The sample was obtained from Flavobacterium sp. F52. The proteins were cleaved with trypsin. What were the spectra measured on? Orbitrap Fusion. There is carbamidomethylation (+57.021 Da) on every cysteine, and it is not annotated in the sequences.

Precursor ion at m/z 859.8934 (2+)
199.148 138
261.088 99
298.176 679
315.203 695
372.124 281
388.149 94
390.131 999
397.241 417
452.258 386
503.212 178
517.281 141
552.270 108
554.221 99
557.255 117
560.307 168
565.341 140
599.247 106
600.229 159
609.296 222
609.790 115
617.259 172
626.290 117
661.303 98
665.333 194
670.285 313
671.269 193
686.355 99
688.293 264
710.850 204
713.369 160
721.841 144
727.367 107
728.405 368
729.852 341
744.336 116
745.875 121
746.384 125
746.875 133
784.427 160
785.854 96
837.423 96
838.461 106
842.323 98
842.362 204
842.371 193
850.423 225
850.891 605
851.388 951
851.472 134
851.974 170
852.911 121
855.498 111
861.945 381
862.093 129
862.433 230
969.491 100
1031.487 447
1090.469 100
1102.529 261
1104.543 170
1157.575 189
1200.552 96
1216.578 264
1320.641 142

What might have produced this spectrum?
1. EMELNAGDMYLHPAK (0.99)

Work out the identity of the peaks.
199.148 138 unknown
261.088 99 b2
298.176 679 y3-NH3
315.203 695 y3
372.124 281 b3-H2O
388.149 94 unknown
390.131 999 b3
397.241 417 unknown
452.258 386 y4
503.212 178 b4
517.281 141 unknown
552.270 108 unknown
554.221 99 unknown
557.255 117 unknown
560.307 168 unknown
565.341 140 y5
599.247 106 b5-H2O
600.229 159 b5-NH3
609.296 222 unknown
609.790 115 unknown
617.259 172 b5
626.290 117 unknown
661.303 98 unknown
665.333 194 y12 2+
670.285 313 b6-H2O
671.269 193 b6-NH3
686.355 99 unknown
688.293 264 b6
710.850 204 unknown
713.369 160 unknown
721.841 144 unknown
727.367 107 unknown
728.405 368 y6
729.852 341 y13 2+
744.336 116 unknown
745.875 121 unknown
746.384 125 unknown
746.875 133 unknown
784.427 160 unknown
785.854 96 unknown
837.423 96 unknown
838.461 106 unknown
842.323 98 b8-H2O
842.362 204 unknown
842.371 193 unknown
850.423 225 unknown
850.891 605 p-H2O 2+
851.388 951 p-NH3 2+
851.472 134 unknown
851.974 170 unknown
852.911 121 unknown
855.498 111 unknown
861.945 381 unknown
862.093 129 unknown
862.433 230 unknown
969.491 100 unknown
1031.487 447 y9
1090.469 100 unknown
1102.529 261 y10
1104.543 170 unknown
1157.575 189 unknown
1200.552 96 unknown
1216.578 264 y11
1320.641 142 unknown

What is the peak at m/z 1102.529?
m/z 1102.529, ion y10, the last 10 residues (AGDMYLHPAK), charge 1+.

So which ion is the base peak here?
That's b3 at m/z 390.131, in other words the first 3 residues (EME), charge 1+.

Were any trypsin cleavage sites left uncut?
Count: 0.